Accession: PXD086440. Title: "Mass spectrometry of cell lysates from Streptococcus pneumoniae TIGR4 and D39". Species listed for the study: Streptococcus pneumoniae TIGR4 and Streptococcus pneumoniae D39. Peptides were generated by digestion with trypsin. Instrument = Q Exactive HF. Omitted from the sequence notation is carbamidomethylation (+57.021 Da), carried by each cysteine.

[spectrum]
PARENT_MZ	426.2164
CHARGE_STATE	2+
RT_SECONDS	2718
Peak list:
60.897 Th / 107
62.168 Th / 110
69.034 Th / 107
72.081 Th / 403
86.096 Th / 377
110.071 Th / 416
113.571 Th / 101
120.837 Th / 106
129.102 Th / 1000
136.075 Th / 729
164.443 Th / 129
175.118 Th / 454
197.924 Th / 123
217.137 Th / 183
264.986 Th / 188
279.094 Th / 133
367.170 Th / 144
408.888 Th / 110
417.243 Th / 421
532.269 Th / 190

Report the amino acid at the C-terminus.
R, arginine.

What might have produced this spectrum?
{"GVYDIER": "probable"}

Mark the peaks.
* 175.118 = y1
* 417.243 = y3
* 532.269 = y4
* 129.102 = a2
* 72.081 = imm. V
* 86.096 = imm. L/I
* 136.075 = imm. Y